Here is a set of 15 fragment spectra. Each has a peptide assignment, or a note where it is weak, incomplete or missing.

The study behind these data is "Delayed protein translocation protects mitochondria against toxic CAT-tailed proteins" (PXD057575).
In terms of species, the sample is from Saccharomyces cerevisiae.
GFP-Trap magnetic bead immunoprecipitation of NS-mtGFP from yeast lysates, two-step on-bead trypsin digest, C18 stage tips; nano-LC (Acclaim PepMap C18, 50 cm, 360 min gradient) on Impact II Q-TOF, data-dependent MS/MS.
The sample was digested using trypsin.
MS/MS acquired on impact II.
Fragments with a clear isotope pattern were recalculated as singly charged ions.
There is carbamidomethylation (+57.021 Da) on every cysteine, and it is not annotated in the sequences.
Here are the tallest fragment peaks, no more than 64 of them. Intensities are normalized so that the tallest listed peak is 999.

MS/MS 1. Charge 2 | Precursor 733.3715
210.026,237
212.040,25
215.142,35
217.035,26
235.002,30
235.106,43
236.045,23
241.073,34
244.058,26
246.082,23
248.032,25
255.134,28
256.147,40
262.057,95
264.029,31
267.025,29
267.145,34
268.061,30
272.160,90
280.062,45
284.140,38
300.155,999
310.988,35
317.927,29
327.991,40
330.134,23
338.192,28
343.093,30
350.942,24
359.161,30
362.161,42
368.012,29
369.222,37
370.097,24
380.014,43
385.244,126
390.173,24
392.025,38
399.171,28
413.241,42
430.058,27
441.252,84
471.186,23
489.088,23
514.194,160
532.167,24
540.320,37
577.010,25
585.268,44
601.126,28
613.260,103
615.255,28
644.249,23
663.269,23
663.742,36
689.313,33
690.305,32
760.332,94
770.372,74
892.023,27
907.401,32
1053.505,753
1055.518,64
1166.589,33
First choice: LGEIPWDDVFFK (90%)
Theoretical neutral mass: 1464.7289 Da
Fragment ions: [(300.155, "b3"), (1053.505, "y8"), (514.194, "PWDD internal"), (385.244, "a4"), (613.260, "PWDDV internal"), (760.332, "PWDDVF internal"), (272.160, "a3"), (441.252, "y3"), (770.372, "y6"), (413.241, "b4"), (256.147, "PW-CO internal"), (284.140, "PW internal"), (540.320, "y4"), (1166.589, "y9")]

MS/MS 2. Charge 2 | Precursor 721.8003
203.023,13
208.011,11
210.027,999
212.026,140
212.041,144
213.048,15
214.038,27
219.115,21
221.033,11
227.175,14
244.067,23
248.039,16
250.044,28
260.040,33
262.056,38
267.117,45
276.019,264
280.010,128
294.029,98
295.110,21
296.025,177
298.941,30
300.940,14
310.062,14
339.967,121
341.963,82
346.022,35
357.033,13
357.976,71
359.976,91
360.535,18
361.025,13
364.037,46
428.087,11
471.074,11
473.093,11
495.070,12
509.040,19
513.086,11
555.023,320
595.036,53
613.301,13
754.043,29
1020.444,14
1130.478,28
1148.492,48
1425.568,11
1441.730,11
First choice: YMQDYEFFGDK (90%)
Theoretical neutral mass: 1441.5860 Da
Fragment ions: [(1148.492, "y9"), (267.117, "a2"), (1130.478, "y9-H2O"), (295.110, "b2"), (1020.444, "y8"), (613.301, "y5")]

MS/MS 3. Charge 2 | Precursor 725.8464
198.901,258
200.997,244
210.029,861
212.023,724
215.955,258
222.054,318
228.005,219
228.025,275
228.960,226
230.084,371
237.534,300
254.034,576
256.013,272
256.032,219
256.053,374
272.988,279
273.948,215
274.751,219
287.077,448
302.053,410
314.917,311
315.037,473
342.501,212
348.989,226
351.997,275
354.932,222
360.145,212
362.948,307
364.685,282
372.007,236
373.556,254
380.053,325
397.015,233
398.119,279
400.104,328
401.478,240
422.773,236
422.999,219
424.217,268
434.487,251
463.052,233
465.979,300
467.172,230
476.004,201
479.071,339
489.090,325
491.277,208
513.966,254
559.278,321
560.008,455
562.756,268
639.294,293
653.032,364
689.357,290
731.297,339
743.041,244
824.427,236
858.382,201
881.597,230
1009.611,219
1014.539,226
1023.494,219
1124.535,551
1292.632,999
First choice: GTPATTTTTEDDIK (60%)
Fragment ions: [(1292.632, "y12"), (1124.535, "y10"), (1023.494, "y9")]

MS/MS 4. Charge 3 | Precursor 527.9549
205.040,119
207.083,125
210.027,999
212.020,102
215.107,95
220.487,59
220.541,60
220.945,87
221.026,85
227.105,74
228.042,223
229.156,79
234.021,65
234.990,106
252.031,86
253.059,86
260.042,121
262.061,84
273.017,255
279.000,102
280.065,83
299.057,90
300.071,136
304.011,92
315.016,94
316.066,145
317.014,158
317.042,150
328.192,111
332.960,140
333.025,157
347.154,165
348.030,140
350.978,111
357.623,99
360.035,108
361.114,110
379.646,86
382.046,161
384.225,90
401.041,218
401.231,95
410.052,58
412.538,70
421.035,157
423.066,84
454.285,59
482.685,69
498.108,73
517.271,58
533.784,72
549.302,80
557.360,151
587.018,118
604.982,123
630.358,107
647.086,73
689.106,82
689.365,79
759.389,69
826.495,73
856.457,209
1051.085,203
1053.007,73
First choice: VDLISPTPELDLNR (90%)
Theoretical neutral mass: 1580.8410 Da
Fragment ions: [(856.457, "y7"), (328.192, "b3"), (630.358, "y5"), (759.389, "y6"), (517.271, "y4")]

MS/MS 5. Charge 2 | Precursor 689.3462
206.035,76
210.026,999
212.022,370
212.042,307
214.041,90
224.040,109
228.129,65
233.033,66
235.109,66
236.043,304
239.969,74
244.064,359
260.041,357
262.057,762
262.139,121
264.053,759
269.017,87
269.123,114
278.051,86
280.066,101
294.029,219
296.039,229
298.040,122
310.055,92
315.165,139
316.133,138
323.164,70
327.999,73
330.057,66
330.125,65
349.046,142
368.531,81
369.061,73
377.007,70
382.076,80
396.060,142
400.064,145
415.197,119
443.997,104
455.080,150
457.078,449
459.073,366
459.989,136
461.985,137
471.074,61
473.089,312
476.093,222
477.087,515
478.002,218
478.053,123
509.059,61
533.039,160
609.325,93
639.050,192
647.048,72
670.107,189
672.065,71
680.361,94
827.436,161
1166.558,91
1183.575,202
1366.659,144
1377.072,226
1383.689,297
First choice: NTVQNNSQGFLR (60%)
Fragment ions: [(315.165, "b3")]

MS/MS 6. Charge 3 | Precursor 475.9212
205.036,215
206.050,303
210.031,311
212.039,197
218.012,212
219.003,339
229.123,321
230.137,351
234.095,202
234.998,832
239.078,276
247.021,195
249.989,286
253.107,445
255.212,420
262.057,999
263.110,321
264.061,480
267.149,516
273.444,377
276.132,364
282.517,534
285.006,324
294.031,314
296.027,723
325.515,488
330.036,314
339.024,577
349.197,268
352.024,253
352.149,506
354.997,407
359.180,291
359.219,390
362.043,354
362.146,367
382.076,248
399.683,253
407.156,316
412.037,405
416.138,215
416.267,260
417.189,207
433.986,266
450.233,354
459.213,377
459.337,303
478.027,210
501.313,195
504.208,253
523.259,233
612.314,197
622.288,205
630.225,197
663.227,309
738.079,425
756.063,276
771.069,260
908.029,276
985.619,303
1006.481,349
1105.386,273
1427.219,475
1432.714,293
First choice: DYQPLIVFFQR (60%)
Fragment ions: [(407.156, "b3"), (504.208, "b4")]

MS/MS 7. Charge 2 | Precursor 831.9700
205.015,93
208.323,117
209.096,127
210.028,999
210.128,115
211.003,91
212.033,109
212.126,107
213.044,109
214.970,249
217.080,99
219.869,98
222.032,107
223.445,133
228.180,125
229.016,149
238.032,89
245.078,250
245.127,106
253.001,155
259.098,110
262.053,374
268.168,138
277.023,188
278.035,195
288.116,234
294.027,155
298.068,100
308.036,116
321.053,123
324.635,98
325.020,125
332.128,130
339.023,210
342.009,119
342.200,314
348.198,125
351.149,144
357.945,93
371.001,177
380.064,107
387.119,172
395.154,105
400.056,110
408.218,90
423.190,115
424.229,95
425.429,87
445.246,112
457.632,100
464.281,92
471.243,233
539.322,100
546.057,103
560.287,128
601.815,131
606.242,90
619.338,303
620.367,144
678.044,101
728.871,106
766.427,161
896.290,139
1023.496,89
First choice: IIDEILTVFPVFEK (90%)
Theoretical neutral mass: 1661.9280 Da
Fragment ions: [(342.200, "b3"), (619.338, "y5"), (471.243, "b4"), (766.427, "y6")]

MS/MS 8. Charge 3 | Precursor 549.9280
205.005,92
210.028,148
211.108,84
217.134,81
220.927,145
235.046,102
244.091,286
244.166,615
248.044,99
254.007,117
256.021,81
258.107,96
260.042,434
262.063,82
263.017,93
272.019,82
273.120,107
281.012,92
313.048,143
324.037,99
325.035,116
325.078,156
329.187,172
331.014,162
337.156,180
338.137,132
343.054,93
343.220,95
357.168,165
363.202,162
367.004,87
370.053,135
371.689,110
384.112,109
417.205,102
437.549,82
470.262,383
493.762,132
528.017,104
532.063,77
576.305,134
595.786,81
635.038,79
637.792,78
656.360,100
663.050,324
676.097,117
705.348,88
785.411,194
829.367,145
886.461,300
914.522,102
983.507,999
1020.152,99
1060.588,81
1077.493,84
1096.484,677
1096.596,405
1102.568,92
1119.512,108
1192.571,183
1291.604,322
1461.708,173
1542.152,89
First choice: DAGLTAYNHNIDTSR (90%)
Theoretical neutral mass: 1646.7649 Da
Fragment ions: [(1291.604, "y11"), (244.091, "b3"), (1461.708, "y13"), (363.202, "y3"), (1119.512, "y9"), (705.348, "y6"), (595.786, "y10^2"), (637.792, "y11-NH3^2")]

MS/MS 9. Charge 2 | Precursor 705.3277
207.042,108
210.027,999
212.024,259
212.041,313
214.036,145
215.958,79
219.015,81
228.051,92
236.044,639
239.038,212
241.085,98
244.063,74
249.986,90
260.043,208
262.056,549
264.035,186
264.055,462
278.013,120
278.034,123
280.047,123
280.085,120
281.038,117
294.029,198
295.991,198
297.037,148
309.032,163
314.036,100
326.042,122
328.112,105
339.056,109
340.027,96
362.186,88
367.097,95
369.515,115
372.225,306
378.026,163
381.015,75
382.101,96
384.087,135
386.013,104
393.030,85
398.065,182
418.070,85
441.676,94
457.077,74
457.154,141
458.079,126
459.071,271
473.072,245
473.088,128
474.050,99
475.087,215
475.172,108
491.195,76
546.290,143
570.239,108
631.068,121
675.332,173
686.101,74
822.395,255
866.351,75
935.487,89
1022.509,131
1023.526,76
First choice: [Acetyl]-SEESLFESSPQK (90%)
Theoretical neutral mass: 1408.6358 Da
Fragment ions: [(372.225, "y3"), (822.395, "y7"), (675.332, "y6"), (546.290, "y5"), (457.154, "b4-H2O"), (1022.509, "y9"), (570.239, "b5-H2O"), (475.172, "b4"), (241.085, "b2-H2O"), (935.487, "y8")]

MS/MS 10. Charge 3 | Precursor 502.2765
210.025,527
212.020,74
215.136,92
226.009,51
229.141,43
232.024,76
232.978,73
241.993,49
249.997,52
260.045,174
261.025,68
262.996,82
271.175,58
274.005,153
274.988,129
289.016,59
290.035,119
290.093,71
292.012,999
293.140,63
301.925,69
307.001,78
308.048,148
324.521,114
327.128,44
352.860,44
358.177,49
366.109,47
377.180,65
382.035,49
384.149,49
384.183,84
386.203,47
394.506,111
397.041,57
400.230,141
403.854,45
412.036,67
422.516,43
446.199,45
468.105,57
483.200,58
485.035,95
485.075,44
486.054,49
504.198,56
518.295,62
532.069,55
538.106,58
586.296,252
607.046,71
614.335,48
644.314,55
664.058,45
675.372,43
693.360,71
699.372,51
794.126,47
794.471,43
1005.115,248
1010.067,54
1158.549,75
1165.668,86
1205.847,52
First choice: FLVGFELLGEPQR (90%)
Theoretical neutral mass: 1503.8086 Da
Fragment ions: [(586.296, "y5"), (400.230, "y3"), (693.360, "b6"), (699.372, "y6")]

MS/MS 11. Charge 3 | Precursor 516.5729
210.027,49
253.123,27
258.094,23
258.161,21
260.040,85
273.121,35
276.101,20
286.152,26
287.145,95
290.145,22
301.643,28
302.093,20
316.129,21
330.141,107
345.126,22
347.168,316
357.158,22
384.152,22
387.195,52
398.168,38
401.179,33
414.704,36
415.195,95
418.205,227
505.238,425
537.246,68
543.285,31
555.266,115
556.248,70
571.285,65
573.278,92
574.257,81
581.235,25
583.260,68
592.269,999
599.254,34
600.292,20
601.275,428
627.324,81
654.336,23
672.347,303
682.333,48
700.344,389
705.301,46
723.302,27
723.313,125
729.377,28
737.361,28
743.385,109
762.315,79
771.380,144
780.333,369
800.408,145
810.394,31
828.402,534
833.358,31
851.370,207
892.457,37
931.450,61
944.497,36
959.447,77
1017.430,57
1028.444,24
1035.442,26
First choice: QNSQTASSSAAPDQR (60%)
Fragment ions: [(601.275, "y12-NH3^2"), (418.205, "y3"), (330.141, "b3"), (537.246, "y11-NH3^2"), (401.179, "y3-NH3"), (286.152, "y2-NH3")]

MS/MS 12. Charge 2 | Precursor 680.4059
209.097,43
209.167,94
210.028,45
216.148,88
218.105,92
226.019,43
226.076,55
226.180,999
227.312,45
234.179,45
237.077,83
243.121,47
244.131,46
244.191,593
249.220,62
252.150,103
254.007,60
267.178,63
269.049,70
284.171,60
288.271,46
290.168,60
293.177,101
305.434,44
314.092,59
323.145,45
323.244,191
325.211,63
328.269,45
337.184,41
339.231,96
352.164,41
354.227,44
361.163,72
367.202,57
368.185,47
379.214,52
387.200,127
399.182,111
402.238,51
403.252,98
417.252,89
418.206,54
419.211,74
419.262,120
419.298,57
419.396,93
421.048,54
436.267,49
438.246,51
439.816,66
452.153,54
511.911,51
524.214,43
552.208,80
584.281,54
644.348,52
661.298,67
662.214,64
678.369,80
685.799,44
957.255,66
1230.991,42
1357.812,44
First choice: no reliable match

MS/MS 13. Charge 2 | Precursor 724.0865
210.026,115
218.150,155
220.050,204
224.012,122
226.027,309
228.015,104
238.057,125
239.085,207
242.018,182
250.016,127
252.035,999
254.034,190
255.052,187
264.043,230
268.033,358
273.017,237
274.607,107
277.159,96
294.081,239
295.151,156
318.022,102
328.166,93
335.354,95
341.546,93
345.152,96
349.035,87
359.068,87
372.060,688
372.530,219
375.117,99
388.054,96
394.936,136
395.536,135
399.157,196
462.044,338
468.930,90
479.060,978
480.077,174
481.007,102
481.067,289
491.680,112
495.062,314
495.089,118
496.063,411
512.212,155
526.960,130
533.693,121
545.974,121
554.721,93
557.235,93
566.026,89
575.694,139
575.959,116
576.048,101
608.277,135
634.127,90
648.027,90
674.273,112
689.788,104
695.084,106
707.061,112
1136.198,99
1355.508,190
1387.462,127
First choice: unassigned

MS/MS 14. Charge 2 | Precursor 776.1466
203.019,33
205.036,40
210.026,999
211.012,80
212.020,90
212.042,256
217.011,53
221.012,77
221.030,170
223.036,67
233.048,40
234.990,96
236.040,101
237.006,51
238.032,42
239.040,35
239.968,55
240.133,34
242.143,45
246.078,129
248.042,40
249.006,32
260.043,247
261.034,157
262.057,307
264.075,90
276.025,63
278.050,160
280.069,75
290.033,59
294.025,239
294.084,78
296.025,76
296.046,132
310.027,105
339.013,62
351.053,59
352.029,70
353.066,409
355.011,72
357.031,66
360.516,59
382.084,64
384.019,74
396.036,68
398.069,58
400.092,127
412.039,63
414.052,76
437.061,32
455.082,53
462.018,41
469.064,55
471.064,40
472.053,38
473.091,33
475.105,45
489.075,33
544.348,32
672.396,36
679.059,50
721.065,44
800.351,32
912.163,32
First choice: unknown

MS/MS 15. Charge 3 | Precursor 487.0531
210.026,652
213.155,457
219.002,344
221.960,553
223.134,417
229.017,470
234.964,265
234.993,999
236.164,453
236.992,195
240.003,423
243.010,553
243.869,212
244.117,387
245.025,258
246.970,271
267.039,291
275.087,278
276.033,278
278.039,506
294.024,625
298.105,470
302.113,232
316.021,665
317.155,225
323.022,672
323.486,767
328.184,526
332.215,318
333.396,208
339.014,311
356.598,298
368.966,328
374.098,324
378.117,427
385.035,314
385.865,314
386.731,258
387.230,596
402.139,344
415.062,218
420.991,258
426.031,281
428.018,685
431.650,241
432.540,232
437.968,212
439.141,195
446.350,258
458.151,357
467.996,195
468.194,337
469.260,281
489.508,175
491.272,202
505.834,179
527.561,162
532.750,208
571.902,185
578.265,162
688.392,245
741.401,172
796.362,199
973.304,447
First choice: no confident match